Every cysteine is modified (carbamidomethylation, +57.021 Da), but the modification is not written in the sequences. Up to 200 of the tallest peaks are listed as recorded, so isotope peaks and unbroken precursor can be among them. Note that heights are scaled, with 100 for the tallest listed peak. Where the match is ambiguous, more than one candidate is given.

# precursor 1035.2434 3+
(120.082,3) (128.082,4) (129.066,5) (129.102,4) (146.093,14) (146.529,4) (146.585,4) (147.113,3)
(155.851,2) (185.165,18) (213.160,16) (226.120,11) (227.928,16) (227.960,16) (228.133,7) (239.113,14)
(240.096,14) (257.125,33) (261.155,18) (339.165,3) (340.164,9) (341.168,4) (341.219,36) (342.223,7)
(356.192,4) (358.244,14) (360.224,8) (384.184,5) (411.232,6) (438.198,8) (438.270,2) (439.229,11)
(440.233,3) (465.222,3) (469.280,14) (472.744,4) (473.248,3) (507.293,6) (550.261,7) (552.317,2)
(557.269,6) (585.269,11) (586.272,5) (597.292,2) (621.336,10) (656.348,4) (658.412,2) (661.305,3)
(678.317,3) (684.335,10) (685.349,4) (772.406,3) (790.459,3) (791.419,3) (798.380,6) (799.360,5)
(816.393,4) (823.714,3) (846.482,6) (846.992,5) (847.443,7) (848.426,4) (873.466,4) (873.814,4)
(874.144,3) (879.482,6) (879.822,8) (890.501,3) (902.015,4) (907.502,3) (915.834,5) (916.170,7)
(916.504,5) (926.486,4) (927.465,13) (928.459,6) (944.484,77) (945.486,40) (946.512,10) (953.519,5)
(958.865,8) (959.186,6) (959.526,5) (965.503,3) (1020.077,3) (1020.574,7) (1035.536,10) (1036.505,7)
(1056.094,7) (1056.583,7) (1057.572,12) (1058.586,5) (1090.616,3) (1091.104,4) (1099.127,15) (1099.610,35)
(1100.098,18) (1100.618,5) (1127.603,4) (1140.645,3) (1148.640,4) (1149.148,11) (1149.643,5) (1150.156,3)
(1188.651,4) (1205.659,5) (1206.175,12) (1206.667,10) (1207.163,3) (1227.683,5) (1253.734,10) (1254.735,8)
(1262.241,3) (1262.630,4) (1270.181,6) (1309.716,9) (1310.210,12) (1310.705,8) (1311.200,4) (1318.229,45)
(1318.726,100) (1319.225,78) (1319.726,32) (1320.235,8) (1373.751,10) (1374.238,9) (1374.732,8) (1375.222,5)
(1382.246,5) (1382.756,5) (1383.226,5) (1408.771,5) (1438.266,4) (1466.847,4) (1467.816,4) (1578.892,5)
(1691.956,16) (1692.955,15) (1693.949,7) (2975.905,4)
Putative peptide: LVQQPQNVSAFINRPALGILPPENFVNK
Probability correct: 99%
Not ruled out: none in contention
Mass error: +3.4 ppm | Intensity explained: 55% | Bond coverage: 16 of 27 | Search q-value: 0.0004 | Precursor neutral mass: 3102.708 Da
Ion assignments:
| m/z | ion |
|---|---|
| 120.08 | immonium F |
| 129.10 | y1-H2O+ |
| 147.11 | y1+ |
| 185.17 | a2+ |
| 213.16 | b2+ |
| 261.16 | y2+ |
| 340.16 | int. PQN |
| 341.17 | int. PQN iso1 |
| 341.22 | b3+ |
| 342.22 | b3+ iso1 |
| 356.19 | int. VQQ |
| 360.22 | y3+ |
| 438.20 | int. PPEN |
| 439.23 | int. PQNV |
| 440.23 | int. PQNV iso1 |
| 469.28 | b4+ |
| 472.74 | y8++ |
| 473.25 | y8++ iso1 |
| 507.29 | y4+ |
| 585.27 | int. PPENF |
| 586.27 | int. PPENF iso1 |
| 621.34 | y5+ |
| 684.34 | int. PPENFV |
| 791.42 | b7-NH3+ |
| 847.44 | y7+ |
| 873.47 | b16-H2O++ |
| 907.50 | b8+ |
| 926.49 | y8-H2O+ |
| 927.47 | y8-NH3+ |
| 944.48 | y8+ |
| 945.49 | y8+ iso1 |
| 1020.08 | y18++ |
| 1020.57 | y18++ iso1 |
| 1057.57 | y9+ |
| 1090.62 | y20-NH3++ |
| 1099.13 | y20++ |
| 1148.64 | y21++ |
| 1149.15 | y21++ iso1 |
| 1149.64 | y21++ iso2 |
| 1205.66 | y22++ |
| 1227.68 | y11+ |
| 1309.72 | y24-NH3++ |
| 1310.21 | y24-NH3++ iso1 |
| 1310.71 | y24-NH3++ iso2 |
| 1311.20 | y24-NH3++ iso3 |
| 1318.23 | y24++ |
| 1318.73 | y24++ iso1 |
| 1319.23 | y24++ iso2 |
| 1319.73 | y24++ iso3 |
| 1373.75 | y25-NH3++ |
| 1382.25 | y25++ |
| 1382.76 | y25++ iso1 |

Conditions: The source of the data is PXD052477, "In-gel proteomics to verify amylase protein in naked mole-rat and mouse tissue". The study's record names Mus musculus and Heterocephalus glaber. Tissue homogenized in RIPA, SDS-PAGE, gel bands (22-65 kDa) excised, reduced, alkylated, trypsin digested, StageTip cleanup; nanoLC C18 on Orbitrap Exploris 480 with FAIMS (-40/-60 V), DDA top 12. Sample details: extract: in-gel tryptic digest. Enzyme: trypsin. MS/MS on Orbitrap Exploris 480, fragmentation by HCD.